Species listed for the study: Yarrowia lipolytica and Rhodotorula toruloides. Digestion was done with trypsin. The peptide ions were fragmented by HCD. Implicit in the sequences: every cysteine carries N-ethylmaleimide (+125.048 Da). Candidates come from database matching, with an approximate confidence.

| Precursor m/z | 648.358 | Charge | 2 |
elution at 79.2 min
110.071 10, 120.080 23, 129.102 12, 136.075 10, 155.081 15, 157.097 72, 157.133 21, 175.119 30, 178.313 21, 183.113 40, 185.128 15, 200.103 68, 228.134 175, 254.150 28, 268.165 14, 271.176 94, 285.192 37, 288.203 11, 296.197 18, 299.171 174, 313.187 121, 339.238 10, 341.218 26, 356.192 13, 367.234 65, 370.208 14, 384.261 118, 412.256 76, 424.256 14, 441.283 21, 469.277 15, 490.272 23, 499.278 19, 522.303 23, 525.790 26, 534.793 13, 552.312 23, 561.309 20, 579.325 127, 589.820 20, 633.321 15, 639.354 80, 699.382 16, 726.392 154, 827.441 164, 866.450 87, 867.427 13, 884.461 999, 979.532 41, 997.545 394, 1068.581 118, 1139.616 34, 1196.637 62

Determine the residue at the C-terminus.
Residue: arginine (R).

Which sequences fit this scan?
VGAALGTFGSFLR
Posterior probability: 0.99

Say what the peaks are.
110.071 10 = ?, 120.080 23 = imm F, 129.102 12 = a2, 136.075 10 = ?, 155.081 15 = ?, 157.097 72 = b2, 157.133 21 = internal AL-28, 175.119 30 = y1, 178.313 21 = ?, 183.113 40 = ?, 185.128 15 = internal AL, 200.103 68 = internal GAA, 228.134 175 = b3, 254.150 28 = ?, 268.165 14 = ?, 271.176 94 = y2-17, 285.192 37 = ?, 288.203 11 = y2, 296.197 18 = ?, 299.171 174 = b4, 313.187 121 = internal GAAL, 339.238 10 = ?, 341.218 26 = ?, 356.192 13 = ?, 367.234 65 = ?, 370.208 14 = ?, 384.261 118 = a5, 412.256 76 = b5, 424.256 14 = ?, 441.283 21 = a6, 469.277 15 = b6, 490.272 23 = y9-18^2, 499.278 19 = y9^2, 522.303 23 = y4, 525.790 26 = y10-18^2, 534.793 13 = y10^2, 552.312 23 = b7-18, 561.309 20 = y5-18, 579.325 127 = y5, 589.820 20 = y12-18^2, 633.321 15 = ?, 639.354 80 = parent-18^2, 699.382 16 = b8-18, 726.392 154 = y6, 827.441 164 = y7, 866.450 87 = y8-18, 867.427 13 = y8-17, 884.461 999 = y8, 979.532 41 = y9-18, 997.545 394 = y9, 1068.581 118 = y10, 1139.616 34 = y11, 1196.637 62 = y12

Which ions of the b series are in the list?
b2, b3, b4, b5 and b6.

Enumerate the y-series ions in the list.
y1, y2, y4, y5, y6, y7, y8, y9, y10, y11 and y12.

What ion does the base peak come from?
Identity of m/z 884.461: y8 - the last 8 residues (GTFGSFLR), charge 1+.